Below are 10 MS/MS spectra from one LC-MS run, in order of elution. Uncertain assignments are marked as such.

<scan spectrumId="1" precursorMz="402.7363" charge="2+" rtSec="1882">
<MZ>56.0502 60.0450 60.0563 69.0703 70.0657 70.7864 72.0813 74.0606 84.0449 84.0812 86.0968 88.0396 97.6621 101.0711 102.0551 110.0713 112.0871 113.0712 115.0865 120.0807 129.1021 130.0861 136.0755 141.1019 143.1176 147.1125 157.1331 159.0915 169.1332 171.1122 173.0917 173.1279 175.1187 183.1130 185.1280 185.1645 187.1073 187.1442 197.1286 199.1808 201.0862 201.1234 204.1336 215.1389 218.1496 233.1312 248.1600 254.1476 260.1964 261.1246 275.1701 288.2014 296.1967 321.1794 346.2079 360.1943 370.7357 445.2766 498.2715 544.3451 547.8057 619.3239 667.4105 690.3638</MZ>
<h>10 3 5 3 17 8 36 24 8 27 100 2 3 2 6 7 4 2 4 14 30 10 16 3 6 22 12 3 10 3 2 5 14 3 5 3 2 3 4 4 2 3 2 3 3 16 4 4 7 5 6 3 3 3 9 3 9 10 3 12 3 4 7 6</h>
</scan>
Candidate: M(ox)LVVAGAK
ID confidence: 95%
Fragment matches:
imm V 72.0813
imm K-NH3 84.0812
imm L/I 86.0968
y1-H2O 129.1021
y1-NH3 130.0861
VA-CO internal 143.1176
y1 147.1125
VA internal 171.1122
b2-CH4SO 197.1286
y2-NH3 201.1234
y2 218.1496
a2 233.1312
b2 261.1246
y3 275.1701
b3-CH4SO 296.1967
y4 346.2079
b3 360.1943
parent-CH4SO^2 370.7357
y5 445.2766
y6 544.3451

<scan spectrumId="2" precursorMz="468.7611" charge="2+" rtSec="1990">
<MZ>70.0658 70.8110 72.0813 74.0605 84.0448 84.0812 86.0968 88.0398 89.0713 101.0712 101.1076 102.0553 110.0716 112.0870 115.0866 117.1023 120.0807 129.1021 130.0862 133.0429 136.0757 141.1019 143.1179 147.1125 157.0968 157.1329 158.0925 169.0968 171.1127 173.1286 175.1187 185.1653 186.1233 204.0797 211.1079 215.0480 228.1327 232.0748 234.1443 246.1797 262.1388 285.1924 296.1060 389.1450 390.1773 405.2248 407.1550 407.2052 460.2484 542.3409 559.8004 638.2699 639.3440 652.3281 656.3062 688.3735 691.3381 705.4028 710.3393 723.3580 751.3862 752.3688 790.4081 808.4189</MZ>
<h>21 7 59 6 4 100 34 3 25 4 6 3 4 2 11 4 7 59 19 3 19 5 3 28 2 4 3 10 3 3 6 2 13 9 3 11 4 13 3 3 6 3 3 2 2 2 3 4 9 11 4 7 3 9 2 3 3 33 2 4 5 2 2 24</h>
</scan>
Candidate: none found

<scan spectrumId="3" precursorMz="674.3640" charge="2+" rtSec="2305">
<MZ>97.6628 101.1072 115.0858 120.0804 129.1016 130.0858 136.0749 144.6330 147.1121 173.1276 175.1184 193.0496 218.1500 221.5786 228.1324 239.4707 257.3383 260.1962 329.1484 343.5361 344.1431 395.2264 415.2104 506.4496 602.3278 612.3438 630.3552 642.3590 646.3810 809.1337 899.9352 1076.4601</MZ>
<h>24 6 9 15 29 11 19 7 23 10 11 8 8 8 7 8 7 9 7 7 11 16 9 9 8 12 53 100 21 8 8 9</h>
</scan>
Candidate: none found

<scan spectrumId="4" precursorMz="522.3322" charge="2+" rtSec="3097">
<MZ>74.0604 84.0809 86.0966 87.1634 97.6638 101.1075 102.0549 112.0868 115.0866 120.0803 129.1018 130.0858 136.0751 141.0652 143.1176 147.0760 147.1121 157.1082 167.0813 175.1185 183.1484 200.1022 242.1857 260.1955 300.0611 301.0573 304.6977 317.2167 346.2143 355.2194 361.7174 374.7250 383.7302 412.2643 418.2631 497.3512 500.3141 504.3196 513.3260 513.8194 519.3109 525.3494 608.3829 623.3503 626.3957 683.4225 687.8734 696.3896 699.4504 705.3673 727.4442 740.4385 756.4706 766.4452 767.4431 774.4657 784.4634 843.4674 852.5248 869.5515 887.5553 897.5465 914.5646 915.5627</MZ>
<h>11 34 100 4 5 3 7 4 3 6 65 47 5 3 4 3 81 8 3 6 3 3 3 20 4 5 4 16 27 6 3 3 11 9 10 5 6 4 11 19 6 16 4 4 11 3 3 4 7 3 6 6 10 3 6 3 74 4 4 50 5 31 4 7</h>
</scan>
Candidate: LRAALTTGLK
ID confidence: 75%
Fragment matches:
imm T 74.0604
imm K-NH3 84.0809
imm L/I 86.0966
imm K 101.1075
imm R-NH3 112.0868
y1-H2O 129.1018
y1-NH3 130.0858
y1 147.1121
y2-H2O 242.1857
y2 260.1955
b6-H2O^2 304.6977
y3 317.2167
b7-H2O^2 355.2194
b8-H2O^2 383.7302
b4 412.2643
y4 418.2631
a5 497.3512
parent-H2O^2 513.3260
parent-NH3^2 513.8194
y5 519.3109
b5 525.3494
b6-H2O 608.3829
b6 626.3957
a7 699.4504
b7 727.4442
a8 756.4706
b8-NH3 767.4431
y8 774.4657
b8 784.4634
a9 869.5515
b9 897.5465

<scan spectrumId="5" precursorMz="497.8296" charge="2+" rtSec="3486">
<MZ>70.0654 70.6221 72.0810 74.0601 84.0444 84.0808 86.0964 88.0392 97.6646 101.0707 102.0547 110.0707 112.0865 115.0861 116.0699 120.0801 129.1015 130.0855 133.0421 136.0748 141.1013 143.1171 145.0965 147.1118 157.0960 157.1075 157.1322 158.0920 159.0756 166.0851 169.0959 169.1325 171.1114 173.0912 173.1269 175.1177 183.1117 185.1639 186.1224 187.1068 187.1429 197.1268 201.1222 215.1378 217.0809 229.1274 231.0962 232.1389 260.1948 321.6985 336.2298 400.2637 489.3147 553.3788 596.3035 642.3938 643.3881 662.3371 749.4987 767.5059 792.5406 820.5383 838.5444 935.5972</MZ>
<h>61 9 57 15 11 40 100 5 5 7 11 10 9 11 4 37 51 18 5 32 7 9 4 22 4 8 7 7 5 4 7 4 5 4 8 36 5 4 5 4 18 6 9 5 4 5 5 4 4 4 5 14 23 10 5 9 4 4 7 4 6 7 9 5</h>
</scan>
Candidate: RGIILPVAR
ID confidence: 50%
Fragment matches:
imm P 70.0654
imm V 72.0810
imm L/I 86.0964
imm R-NH3 112.0865
y1-H2O 157.1075
y1-NH3 158.0920
y1 175.1177
y2-NH3 229.1274
parent-NH3^2 489.3147
b5 553.3788
b7 749.4987
a8 792.5406
b8 820.5383
y8 838.5444

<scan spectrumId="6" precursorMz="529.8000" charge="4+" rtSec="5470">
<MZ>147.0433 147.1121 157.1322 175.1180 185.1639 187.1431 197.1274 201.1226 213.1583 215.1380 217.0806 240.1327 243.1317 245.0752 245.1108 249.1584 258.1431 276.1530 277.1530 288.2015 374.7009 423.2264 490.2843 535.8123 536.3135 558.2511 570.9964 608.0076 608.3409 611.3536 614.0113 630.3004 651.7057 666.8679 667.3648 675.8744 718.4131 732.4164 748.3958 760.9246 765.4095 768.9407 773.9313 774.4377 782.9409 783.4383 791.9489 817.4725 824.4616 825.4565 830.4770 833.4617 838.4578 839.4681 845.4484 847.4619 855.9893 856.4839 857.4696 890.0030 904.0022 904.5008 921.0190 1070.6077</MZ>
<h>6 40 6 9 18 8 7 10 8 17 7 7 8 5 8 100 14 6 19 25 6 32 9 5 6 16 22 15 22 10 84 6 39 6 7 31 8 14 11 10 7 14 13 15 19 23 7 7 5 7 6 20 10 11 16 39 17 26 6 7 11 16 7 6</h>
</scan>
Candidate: YLESAGARVVPVRLDLTEK
ID confidence: 90%
Fragment matches:
y1 147.1121
LT-CO internal 187.1431
VP internal 197.1274
LT internal 215.1380
ES internal 217.0806
LE internal 243.1317
a2 249.1584
y2-H2O 258.1431
y2 276.1530
b2 277.1530
y4 490.2843
y9^2 535.8123
y9^2 isotope 536.3135
y16^3 570.9964
y17^3 614.0113
y18^3 651.7057
y16^2 855.9893
y7-H2O 856.4839
y7-NH3 857.4696
b17^2 921.0190
y9 1070.6077

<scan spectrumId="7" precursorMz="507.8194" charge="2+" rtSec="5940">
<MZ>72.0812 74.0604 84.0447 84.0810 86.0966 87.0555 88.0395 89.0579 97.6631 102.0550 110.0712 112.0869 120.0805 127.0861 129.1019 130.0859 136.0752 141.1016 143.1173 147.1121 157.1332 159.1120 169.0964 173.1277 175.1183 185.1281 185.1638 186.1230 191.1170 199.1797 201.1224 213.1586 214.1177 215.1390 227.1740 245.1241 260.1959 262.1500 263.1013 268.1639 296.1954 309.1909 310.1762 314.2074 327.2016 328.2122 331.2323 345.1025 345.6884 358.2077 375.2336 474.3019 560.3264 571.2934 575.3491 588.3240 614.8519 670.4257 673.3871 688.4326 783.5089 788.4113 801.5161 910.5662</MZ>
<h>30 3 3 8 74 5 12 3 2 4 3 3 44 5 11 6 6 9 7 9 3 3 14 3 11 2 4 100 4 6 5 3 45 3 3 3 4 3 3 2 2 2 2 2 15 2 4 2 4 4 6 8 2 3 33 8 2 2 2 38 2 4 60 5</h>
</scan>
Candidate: NVLLTVLSR
ID confidence: 98%
Fragment matches:
imm V 72.0812
imm T 74.0604
imm L/I 86.0966
a1 87.0555
imm R-NH3 112.0869
TV-CO internal 173.1277
y1 175.1183
VL-CO internal 185.1638
a2 186.1230
LL-CO internal 199.1797
TV internal 201.1224
VL internal 213.1586
b2 214.1177
LT internal 215.1390
LL internal 227.1740
y2-NH3 245.1241
y2 262.1500
LTV-H2O internal 296.1954
b3-H2O 309.1909
b3-NH3 310.1762
LTV internal 314.2074
b3 327.2016
y3-NH3 358.2077
y3 375.2336
y4 474.3019
y5 575.3491
y6-H2O 670.4257
y6 688.4326
y7-H2O 783.5089
y7 801.5161

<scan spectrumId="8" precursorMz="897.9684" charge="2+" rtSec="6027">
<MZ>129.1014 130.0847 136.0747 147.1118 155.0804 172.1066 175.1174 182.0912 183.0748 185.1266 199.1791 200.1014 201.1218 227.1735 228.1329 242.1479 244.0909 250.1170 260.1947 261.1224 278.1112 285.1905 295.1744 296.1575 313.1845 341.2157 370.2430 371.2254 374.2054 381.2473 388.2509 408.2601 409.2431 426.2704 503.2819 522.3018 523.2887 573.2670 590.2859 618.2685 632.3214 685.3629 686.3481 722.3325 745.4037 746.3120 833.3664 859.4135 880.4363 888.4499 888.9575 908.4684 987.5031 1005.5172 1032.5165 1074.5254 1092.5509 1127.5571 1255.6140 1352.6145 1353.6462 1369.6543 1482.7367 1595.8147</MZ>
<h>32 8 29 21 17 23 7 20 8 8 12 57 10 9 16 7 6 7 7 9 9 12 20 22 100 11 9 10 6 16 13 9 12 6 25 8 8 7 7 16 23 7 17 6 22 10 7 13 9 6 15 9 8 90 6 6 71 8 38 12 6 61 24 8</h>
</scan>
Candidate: QALINYSPYLEDQIK
ID confidence: 99%
Fragment matches:
y1-H2O 129.1014
y1-NH3 130.0847
imm Y 136.0747
y1 147.1118
a2 172.1066
b2-H2O 182.0912
b2-NH3 183.0748
AL internal 185.1266
LI-CO internal 199.1791
b2 200.1014
LI internal 227.1735
IN internal 228.1329
QI internal 242.1479
DQ internal 244.0909
NY-CO internal 250.1170
y2 260.1947
PY internal 261.1224
NY internal 278.1112
a3 285.1905
b3-H2O 295.1744
b3-NH3 296.1575
b3 313.1845
LIN internal 341.2157
y3-H2O 370.2430
y3-NH3 371.2254
PYL internal 374.2054
y3 388.2509
b4-H2O 408.2601
b4-NH3 409.2431
b4 426.2704
y4 503.2819
b5-H2O 522.3018
b5-NH3 523.2887
PYLED internal 618.2685
y5 632.3214
b6-H2O 685.3629
b6-NH3 686.3481
y6 745.4037
parent-H2O^2 888.9575
y7 908.4684
y8-H2O 987.5031
y8 1005.5172
b9-H2O 1032.5165
y9 1092.5509
y10 1255.6140
y11 1369.6543
y12 1482.7367
y13 1595.8147

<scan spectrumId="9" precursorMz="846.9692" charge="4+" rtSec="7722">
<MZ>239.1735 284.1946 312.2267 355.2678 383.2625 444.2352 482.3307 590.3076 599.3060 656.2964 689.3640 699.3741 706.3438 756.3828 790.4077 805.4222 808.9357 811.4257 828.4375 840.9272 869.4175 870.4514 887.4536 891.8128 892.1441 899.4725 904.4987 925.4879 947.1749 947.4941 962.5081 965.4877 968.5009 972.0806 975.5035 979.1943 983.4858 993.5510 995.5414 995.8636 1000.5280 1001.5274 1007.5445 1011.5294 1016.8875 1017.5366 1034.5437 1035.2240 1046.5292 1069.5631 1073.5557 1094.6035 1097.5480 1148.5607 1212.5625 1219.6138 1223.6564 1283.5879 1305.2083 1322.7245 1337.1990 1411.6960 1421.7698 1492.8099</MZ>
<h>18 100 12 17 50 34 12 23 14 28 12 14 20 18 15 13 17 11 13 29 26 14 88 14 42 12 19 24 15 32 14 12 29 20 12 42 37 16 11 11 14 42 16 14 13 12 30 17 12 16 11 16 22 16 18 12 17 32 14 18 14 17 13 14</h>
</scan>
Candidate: AVIVVETPADIVRLLDLGVDAKEVNVGGM(ox)TFK
ID confidence: 90%
Fragment matches:
b3 284.1946
VIV internal 312.2267
a4 355.2678
b4 383.2625
b5 482.3307
y17^3 599.3060
y6 656.2964
y13^2 706.3438
y16-CH4SO^2 808.9357
y16^2 840.9272
y8 869.4175
y25^3 891.8128
y25^3 isotope 892.1441
y26^3 925.4879
y9 968.5009
b10 995.5414
y28^3 1001.5274
y19^2 1011.5294
y29^3 1034.5437
y10 1097.5480
y25-CH4SO^2 1305.2083
y25^2 1337.1990
y13 1411.6960
y28-H2O^2 1492.8099

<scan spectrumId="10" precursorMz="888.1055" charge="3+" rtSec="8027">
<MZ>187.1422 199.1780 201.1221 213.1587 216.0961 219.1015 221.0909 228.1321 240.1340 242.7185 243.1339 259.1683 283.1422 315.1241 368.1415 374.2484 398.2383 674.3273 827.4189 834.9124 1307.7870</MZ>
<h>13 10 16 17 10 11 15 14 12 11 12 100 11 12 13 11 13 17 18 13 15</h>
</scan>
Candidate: none found

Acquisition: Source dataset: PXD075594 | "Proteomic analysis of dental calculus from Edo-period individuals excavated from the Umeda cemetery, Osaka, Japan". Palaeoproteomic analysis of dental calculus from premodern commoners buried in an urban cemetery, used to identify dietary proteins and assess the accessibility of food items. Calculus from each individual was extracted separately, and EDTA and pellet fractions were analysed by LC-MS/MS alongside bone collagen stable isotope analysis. Calculus (<10 mg) decalcified with EDTA (Tryps-IN protocol); EDTA supernatant and washed pellet fractions digested with trypsin and Lys-C, C18 StageTip cleanup; LC-MS/MS on Orbitrap Q Exactive Plus. The digest was prepared with trypsin. The fragmentation method was HCD, and the measurements were made on Q Exactive Plus.